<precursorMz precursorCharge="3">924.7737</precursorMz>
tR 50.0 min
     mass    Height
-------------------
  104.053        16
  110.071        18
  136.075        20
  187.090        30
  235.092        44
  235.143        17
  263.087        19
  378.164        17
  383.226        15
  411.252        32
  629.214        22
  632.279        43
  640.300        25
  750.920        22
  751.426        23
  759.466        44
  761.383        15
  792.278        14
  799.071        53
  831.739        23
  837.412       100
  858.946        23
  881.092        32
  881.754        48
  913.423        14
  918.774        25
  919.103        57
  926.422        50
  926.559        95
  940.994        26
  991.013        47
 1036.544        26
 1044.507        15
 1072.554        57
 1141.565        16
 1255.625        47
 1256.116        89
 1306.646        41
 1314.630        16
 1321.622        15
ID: MMN(+0.98)GGHYTYSENRVEKDGLILTSR
How sure: 0.60
Alternative assignments: anything else [0.40]
Precursor neutral mass: 2771.299 Da
Fragment ions: y22^3+ (837.412), y22^2+ M+1 (1256.116), precursor-NH3^3+ (919.103), y18^2+ (1072.554), y21^3+ (799.071), y17^2+ (991.013), y22^2+ (1255.625), a2 (235.092), y7 (759.466), y23^3+ (881.092), precursor-H2O^3+ (918.774), y13^2+ M+1 (751.426), y13^2+ (750.920), b6 (629.214), Imm-Y (136.075), b2 (263.087), Imm-H (110.071), Imm-M (104.053), b7 (792.278)

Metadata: Source organism: Homo sapiens. Digestion enzyme: trypsin. Peptides were fragmented with HCD.